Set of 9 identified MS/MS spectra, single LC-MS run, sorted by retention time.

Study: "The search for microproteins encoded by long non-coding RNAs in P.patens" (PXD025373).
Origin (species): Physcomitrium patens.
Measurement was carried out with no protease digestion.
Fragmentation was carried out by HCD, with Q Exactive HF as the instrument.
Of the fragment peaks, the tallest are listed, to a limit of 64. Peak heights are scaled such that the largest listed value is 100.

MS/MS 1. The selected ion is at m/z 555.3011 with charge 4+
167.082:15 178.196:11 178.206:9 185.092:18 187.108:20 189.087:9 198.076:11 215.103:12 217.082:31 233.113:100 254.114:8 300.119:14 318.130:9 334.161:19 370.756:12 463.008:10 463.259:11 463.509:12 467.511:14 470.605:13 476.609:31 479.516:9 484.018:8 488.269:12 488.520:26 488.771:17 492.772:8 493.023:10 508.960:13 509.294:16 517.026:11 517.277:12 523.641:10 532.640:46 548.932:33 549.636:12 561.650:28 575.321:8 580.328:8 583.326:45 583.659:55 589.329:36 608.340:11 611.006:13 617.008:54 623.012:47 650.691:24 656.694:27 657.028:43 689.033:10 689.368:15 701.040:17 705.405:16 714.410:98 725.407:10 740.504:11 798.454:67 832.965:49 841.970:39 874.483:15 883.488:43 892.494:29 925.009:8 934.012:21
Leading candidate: KIKEKLPGHHSTAPASTTTDV - high
Neutral mass: 2217.175 Da
Assigned peaks: 233.113 -> y(2); 714.410 -> b(13)^2; 798.454 -> b(15)^2; 832.965 -> b(16)-18^2; 532.640 -> b(15)^3; 883.488 -> b(17)-18^2; 841.970 -> b(16)^2; 217.082 -> int(TD); 476.609 -> b(13)^3; 892.494 -> b(17)^2; 561.650 -> b(16)^3; 934.012 -> b(18)-18^2; 334.161 -> y(3); 701.040 -> b(20)^3; 705.405 -> b(13)-18^2; 509.294 -> b(14)^3 iso1; 300.119 -> int(TTD-18); 508.960 -> b(14)^3; 370.756 -> b(6)^2; 215.103 -> y(2)-18; 740.504 -> b(6); 189.087 -> int(ST); 318.130 -> int(TTD)

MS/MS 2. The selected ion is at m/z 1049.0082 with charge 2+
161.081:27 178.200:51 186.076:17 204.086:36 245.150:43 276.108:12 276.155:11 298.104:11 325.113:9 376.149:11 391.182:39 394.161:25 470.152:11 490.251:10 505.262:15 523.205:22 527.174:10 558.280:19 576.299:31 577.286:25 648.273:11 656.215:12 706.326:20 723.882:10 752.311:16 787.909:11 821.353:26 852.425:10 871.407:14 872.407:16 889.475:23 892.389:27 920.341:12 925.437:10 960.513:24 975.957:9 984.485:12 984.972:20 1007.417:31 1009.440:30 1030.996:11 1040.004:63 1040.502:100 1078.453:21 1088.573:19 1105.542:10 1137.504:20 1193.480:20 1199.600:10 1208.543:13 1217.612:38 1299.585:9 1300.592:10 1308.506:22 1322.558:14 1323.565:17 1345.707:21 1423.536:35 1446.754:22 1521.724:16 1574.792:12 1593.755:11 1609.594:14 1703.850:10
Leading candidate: [Acetyl]-STYEQTKEQAGQKAQETK - very high
Neutral mass: 2096.002 Da
Assigned peaks: 1040.502 -> precursor-17^2; 1040.004 -> precursor-18^2; 1217.612 -> y(11); 576.299 -> y(5); 1009.440 -> b(8); 394.161 -> b(3); 960.513 -> y(9); 889.475 -> y(8); 1446.754 -> y(13); 523.205 -> b(4); 1345.707 -> y(12); 1137.504 -> b(9); 1088.573 -> y(10); 1521.724 -> b(13); 752.311 -> b(6); 505.262 -> y(4); 1208.543 -> b(10); 984.485 -> y(17)^2; 787.909 -> y(14)^2; 376.149 -> b(3)-18; 925.437 -> b(16)^2; 1703.850 -> y(15); 1199.600 -> y(11)-18; 723.882 -> y(13)^2; 852.425 -> y(15)^2; 975.957 -> b(17)^2

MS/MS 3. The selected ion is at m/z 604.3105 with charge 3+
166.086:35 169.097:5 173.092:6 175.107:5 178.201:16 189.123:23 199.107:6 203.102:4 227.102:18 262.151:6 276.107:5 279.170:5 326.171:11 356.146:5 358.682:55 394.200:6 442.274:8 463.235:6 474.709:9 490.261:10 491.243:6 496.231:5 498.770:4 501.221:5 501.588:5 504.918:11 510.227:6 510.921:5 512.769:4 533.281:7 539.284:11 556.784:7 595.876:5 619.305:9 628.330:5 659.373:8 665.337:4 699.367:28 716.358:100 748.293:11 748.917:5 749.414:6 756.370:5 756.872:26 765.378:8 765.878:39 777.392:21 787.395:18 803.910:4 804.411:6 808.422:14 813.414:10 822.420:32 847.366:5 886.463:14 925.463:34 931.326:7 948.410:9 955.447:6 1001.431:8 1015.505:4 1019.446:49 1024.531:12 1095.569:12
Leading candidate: VKEAEAAPEVAPEVESR - very high
Neutral mass: 1809.910 Da
Assigned peaks: 716.358 -> y(6); 358.682 -> y(6)^2; 925.463 -> b(9); 699.367 -> b(7); 227.102 -> int(PE); 787.395 -> y(7); 886.463 -> y(8); 1095.569 -> b(11); 1024.531 -> b(10); 326.171 -> int(PEV); 539.284 -> b(5)-18; 490.261 -> y(4); 619.305 -> y(5); 556.784 -> y(10)^2; 199.107 -> int(PE-28); 262.151 -> y(2); 394.200 -> y(7)^2; 463.235 -> b(9)^2; 169.097 -> int(AP); 628.330 -> b(6); 512.769 -> b(10)^2; 1015.505 -> y(9)

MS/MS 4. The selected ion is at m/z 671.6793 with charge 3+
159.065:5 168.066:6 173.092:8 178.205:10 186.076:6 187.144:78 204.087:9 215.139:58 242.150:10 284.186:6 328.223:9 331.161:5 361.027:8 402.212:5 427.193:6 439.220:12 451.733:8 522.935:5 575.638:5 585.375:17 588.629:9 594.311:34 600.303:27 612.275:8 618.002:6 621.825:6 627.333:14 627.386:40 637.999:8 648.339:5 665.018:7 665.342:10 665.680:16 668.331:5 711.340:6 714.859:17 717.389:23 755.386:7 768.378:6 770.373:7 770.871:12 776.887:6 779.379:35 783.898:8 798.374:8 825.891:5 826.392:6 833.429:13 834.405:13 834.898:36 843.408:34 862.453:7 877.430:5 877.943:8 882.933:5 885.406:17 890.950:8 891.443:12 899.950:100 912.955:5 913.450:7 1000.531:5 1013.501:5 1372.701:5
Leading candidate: TLLQEGEKTKSSVANHGVD - very high
Neutral mass: 2012.016 Da
Assigned peaks: 899.950 -> y(17)^2; 187.144 -> a(2); 215.139 -> b(2); 834.898 -> y(16)-17^2; 779.379 -> y(15)^2; 843.408 -> y(16)^2; 600.303 -> y(17)^3; 714.859 -> y(14)^2; 885.406 -> y(9); 665.680 -> precursor-18^3; 834.405 -> y(16)-18^2; 770.871 -> y(15)-17^2; 891.443 -> y(17)-17^2; 242.150 -> int(LQ); 328.223 -> b(3); 612.275 -> y(6); 637.999 -> y(18)^3; 798.374 -> y(8); 770.373 -> y(15)-18^2; 862.453 -> b(16)^2; 427.193 -> y(4); 621.825 -> y(12)^2; 711.340 -> y(7); 1000.531 -> b(9); 1013.501 -> y(10)

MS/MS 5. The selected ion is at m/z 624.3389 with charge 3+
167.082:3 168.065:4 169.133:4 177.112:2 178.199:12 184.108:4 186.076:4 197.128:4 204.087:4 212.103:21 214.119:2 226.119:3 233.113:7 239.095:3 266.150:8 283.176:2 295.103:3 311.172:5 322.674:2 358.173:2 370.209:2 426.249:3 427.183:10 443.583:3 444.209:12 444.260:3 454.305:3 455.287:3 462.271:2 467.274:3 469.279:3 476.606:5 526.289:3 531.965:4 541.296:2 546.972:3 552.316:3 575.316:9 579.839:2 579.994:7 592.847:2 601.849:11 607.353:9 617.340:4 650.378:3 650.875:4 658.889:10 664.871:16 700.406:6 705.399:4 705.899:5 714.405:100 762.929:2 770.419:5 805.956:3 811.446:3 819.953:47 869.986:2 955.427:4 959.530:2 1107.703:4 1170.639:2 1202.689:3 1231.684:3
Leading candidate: VPSGKSYIRLTPQPNVD - high
Neutral mass: 1869.995 Da
Assigned peaks: 714.405 -> b(13)^2; 819.953 -> b(15)^2; 212.103 -> int(PN); 444.209 -> y(4); 601.849 -> b(11)^2; 427.183 -> y(4)-17; 266.150 -> b(3)-18; 233.113 -> y(2); 705.899 -> b(13)-18^2 iso1; 311.172 -> int(PNV); 197.128 -> b(2); 184.108 -> int(PN-28); 705.399 -> b(13)-18^2; 169.133 -> a(2); 650.875 -> b(12)^2 iso1; 811.446 -> b(15)-17^2; 650.378 -> b(12)^2; 226.119 -> int(PQ); 469.279 -> b(5); 1202.689 -> b(11); 762.929 -> b(14)^2; 370.209 -> int(PSGK); 592.847 -> b(11)-18^2; 214.119 -> int(NV)

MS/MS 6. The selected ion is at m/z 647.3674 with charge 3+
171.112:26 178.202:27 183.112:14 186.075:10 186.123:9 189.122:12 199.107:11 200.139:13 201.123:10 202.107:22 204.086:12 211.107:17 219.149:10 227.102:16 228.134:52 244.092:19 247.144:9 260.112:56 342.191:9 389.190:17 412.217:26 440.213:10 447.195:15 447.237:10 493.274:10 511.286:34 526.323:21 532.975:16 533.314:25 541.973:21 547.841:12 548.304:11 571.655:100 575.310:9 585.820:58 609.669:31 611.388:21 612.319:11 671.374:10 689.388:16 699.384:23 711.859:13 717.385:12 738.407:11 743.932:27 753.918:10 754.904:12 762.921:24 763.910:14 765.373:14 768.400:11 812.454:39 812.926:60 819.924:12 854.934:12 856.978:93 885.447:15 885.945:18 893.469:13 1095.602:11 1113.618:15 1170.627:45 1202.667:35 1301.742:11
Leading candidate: INPEGKVPVIKDEGKFVA - high
Neutral mass: 1939.080 Da
Assigned peaks: 571.655 -> y(16)^3; 856.978 -> y(16)^2; 228.134 -> b(2); 1202.667 -> y(11); 511.286 -> int(PEGKV); 609.669 -> y(17)^3; 743.932 -> y(14)^2; 412.217 -> int(PEGK); 171.112 -> y(2)-18; 211.107 -> b(2)-17; 765.373 -> y(7); 200.139 -> a(2); 893.469 -> y(8); 189.122 -> y(2); 1301.742 -> y(12); 738.407 -> b(7); 447.237 -> y(8)^2

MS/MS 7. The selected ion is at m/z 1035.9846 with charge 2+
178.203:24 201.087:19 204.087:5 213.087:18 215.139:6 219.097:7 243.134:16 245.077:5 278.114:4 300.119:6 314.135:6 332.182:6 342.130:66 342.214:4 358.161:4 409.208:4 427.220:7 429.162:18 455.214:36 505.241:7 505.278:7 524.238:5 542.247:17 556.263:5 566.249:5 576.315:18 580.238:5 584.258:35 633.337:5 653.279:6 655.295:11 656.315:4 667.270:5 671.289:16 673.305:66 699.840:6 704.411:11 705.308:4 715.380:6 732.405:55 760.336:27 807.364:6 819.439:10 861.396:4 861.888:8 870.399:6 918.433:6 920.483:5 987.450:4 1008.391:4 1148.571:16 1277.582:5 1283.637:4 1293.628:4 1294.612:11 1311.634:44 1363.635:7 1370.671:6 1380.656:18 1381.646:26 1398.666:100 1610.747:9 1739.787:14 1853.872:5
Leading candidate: KVNYAGVSTNNYSPDELEA - very high
Neutral mass: 2069.955 Da
Assigned peaks: 1398.666 -> b(13); 673.305 -> y(6); 342.130 -> int(PDE); 732.405 -> b(7); 1311.634 -> b(12); 455.214 -> int(PDEL); 584.258 -> int(PDELE); 760.336 -> y(7); 1381.646 -> b(13)-17; 201.087 -> y(2)-18; 429.162 -> int(SPDE); 576.315 -> b(5); 1380.656 -> b(13)-18; 213.087 -> int(PD); 1148.571 -> b(11); 243.134 -> int(EL); 1739.787 -> b(16); 1294.612 -> b(12)-17; 704.411 -> a(7); 655.295 -> y(6)-18; 819.439 -> b(8); 1610.747 -> b(15); 861.888 -> b(16)-17^2; 505.278 -> b(4); 219.097 -> y(2); 699.840 -> b(13)^2; 870.399 -> b(16)^2; 300.119 -> int(SPD); 1370.671 -> a(13); 715.380 -> b(7)-17; 332.182 -> y(3); 215.139 -> int(EL-28); 918.433 -> b(17)-17^2; 920.483 -> b(9); 245.077 -> int(DE); 633.337 -> b(6); 1283.637 -> a(12); 656.315 -> b(12)^2; 861.396 -> b(16)-18^2; 342.214 -> b(3); 278.114 -> int(NY); 358.161 -> int(DEL); 1293.628 -> b(12)-18

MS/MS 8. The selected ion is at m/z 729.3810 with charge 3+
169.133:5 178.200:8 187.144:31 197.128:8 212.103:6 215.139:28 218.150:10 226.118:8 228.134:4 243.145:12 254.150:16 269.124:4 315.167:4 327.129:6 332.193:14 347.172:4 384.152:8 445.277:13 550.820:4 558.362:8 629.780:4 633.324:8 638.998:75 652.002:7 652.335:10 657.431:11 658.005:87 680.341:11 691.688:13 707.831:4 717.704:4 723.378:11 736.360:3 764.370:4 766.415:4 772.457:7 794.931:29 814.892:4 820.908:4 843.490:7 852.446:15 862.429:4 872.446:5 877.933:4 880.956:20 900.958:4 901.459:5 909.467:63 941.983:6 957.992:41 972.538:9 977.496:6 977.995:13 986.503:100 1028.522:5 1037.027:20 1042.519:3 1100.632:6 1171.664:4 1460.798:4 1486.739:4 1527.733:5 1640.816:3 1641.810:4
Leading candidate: LTGPGGDGASTTAKEADVLLNKA - very high
Neutral mass: 2185.121 Da
Assigned peaks: 986.503 -> y(21)^2; 658.005 -> y(21)^3; 638.998 -> y(20)^3; 909.467 -> y(19)^2; 957.992 -> y(20)^2; 187.144 -> a(2); 794.931 -> y(16)^2; 215.139 -> b(2); 1037.027 -> y(22)^2; 880.956 -> y(18)^2; 254.150 -> b(3)-18; 852.446 -> y(17)^2; 332.193 -> y(3); 977.995 -> y(21)-17^2; 445.277 -> y(4); 691.688 -> y(22)^3; 243.145 -> int(NK); 723.378 -> precursor-18^3; 657.431 -> y(6); 218.150 -> y(2); 972.538 -> y(9); 384.152 -> int(PGGDG); 558.362 -> y(5); 197.128 -> b(2)-18; 772.457 -> y(7); 843.490 -> y(8); 977.496 -> y(21)-18^2; 1100.632 -> y(10); 212.103 -> int(GPG); 327.129 -> int(PGGD); 1028.522 -> y(22)-17^2; 901.459 -> y(19)-17^2 iso1; 872.446 -> y(18)-17^2; 269.124 -> int(GPGG); 814.892 -> b(18)^2; 550.820 -> y(10)^2; 228.134 -> int(LN); 1460.798 -> y(14); 766.415 -> y(15)^2; 900.958 -> y(19)-17^2; 1171.664 -> y(11); 862.429 -> b(19)-18^2; 315.167 -> y(3)-17

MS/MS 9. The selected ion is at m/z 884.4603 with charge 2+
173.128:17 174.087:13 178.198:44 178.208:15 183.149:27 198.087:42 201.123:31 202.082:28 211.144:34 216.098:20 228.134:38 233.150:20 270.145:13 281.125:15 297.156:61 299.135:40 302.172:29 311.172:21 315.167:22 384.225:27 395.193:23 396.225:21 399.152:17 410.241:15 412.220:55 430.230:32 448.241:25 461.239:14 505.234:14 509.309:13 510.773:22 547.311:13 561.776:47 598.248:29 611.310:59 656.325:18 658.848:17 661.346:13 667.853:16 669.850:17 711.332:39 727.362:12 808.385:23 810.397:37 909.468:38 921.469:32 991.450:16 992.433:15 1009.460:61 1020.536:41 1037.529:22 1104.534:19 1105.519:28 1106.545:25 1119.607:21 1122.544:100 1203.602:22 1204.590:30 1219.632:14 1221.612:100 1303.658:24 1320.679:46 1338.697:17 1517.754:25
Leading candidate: NSPLPDADAQIVVQSLT - very high
Neutral mass: 1766.906 Da
Assigned peaks: 1122.544 -> b(11); 1221.612 -> b(12); 297.156 -> int(VQS-18); 1009.460 -> b(10); 412.220 -> b(4); 1320.679 -> b(13); 198.087 -> int(QS-18); 299.135 -> b(3); 228.134 -> int(VQ); 211.144 -> int(PL); 430.230 -> y(4)-18; 201.123 -> int(SL); 1204.590 -> b(12)-17; 598.248 -> int(PDADAQ); 302.172 -> y(3)-18; 202.082 -> b(2); 1105.519 -> b(11)-17; 183.149 -> int(PL-28); 384.225 -> a(4); 1517.754 -> b(15)-18; 448.241 -> y(4); 1303.658 -> b(13)-17; 395.193 -> b(4)-17; 315.167 -> int(VQS); 1203.602 -> b(12)-18; 216.098 -> int(QS); 233.150 -> y(2); 1104.534 -> b(11)-18; 399.152 -> int(PDAD); 173.128 -> int(SL-28); 1338.697 -> y(13)-18; 991.450 -> b(10)-18; 992.433 -> b(10)-17; 281.125 -> b(3)-18; 547.311 -> y(5); 174.087 -> a(2)